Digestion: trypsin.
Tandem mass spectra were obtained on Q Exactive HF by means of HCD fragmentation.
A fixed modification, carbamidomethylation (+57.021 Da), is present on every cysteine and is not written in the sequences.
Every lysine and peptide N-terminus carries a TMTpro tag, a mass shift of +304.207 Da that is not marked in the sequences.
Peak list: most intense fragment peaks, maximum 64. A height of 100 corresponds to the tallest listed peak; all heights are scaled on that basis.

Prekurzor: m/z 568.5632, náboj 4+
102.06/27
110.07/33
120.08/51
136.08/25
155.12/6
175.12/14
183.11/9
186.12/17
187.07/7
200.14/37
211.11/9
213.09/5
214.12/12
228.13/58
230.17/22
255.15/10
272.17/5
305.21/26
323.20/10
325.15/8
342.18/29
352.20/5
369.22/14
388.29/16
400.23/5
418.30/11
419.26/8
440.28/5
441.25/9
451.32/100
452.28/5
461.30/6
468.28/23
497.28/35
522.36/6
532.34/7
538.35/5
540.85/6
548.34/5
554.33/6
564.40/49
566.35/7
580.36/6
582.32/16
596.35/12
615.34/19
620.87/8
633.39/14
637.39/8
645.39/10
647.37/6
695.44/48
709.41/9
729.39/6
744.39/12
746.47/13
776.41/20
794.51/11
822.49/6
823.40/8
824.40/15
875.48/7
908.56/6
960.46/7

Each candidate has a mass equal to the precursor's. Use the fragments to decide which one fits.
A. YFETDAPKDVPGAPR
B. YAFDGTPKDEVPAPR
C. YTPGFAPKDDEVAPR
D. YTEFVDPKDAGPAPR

The answer is A. Matching the b and y ions to the spectrum gives 10 for A, 3 for B, 3 for C and 5 for D.

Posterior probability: 99%
Annotated peaks: 102.06 imm. E; 120.08 imm. F; 136.08 imm. Y; 175.12 y1; 255.15 y2-NH3; 272.17 y2; 305.21 intact tag; 400.23 y4; 440.28 a1; 468.28 b1; 497.28 y5; 596.35 y6; 615.34 b2; 620.87 y9^2+; 645.39 internal-PKD; 744.39 b3; 960.46 b5